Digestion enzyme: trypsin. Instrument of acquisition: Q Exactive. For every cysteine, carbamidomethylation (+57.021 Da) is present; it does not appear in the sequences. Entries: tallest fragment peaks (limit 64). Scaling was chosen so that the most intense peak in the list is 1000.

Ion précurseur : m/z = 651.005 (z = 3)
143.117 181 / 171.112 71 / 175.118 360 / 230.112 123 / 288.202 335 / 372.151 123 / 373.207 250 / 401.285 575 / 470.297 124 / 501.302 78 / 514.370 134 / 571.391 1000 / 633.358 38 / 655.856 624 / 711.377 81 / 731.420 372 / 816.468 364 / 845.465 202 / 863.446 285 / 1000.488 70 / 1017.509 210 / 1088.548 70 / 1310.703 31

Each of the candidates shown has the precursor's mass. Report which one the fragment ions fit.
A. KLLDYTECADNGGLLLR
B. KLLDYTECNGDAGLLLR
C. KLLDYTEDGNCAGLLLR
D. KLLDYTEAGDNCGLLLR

Answer: D

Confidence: 99%
Peak annotations: {"175.12": "y1+", "288.20": "y2+", "401.29": "y3+", "514.37": "y4+", "571.39": "y5+", "731.42": "y6+", "845.47": "y7+", "1017.51": "y9+", "1088.55": "y10+", "470.30": "b4+", "633.36": "b5+", "863.45": "b7+", "1000.49": "y9-NH3+", "143.12": "int GL-CO", "171.11": "int GL"}